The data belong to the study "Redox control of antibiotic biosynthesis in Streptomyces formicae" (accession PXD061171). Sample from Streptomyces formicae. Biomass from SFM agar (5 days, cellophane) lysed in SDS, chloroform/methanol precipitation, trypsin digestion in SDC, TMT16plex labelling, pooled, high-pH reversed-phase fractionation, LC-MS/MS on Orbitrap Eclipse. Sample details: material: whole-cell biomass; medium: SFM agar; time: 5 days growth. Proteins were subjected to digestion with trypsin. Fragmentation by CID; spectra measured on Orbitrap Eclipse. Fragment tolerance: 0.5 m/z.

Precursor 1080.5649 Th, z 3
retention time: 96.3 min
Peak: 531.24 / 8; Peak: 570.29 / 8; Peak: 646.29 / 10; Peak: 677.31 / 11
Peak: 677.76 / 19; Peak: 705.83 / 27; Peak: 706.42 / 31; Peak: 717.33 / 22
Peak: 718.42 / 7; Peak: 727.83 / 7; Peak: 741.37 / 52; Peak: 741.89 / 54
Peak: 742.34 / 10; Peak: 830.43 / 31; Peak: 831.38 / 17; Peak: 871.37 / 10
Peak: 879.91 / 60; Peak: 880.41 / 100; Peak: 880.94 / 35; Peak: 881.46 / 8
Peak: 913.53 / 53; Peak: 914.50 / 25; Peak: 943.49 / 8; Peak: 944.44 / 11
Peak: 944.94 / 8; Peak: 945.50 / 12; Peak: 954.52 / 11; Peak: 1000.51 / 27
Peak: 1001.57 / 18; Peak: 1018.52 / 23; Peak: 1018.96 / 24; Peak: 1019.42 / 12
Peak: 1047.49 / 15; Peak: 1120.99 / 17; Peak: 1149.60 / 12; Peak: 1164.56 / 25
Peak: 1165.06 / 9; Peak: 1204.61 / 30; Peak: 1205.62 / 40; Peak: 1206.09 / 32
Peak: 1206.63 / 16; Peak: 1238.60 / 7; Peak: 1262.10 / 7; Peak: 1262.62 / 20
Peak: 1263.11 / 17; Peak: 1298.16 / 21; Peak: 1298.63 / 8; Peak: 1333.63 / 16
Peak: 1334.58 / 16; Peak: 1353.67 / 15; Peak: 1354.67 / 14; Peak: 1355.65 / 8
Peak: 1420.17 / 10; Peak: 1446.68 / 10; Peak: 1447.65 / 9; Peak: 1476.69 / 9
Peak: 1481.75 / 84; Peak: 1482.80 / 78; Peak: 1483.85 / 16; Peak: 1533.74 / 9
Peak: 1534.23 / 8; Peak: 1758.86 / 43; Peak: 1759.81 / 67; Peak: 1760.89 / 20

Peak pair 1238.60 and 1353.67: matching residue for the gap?
The two peaks differ by 115.07; this matches aspartate (D), residue mass 115.03.

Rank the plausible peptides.
(tmtpro)-IHTSGLPEVDGAPGGTLEGFGILADELNR (secure, 99%)

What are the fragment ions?
880.41 → y17++
1481.75 → b12
1482.80 → b12 iso1
741.89 → b12++
913.53 → b6
1758.86 → y17
1205.62 → b22++
830.43 → y7
1204.61 → y11
705.83 → b11++
1000.51 → y9
1164.56 → y23++
914.50 → b6 iso1
1018.96 → b18++
717.33 → y6
1298.16 → b24++
1262.62 → b23++
1120.99 → b20++
1333.63 → y12
1353.67 → b10
1047.49 → b19++
1354.67 → b10 iso1
944.44 → y19++
677.31 → b10++
646.29 → y5
1420.17 → b26++
1446.68 → y13
1533.74 → b28++
1476.69 → b27++
1447.65 → y13 iso1
570.29 → b8++
531.24 → y4
944.94 → b17-H2O++
943.49 → y8
718.42 → y6 iso1
1238.60 → b9

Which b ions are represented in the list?
b6, b8, b9, b10, b11, b12, b18, b19, b20, b22, b23, b24, b26, b27 and b28.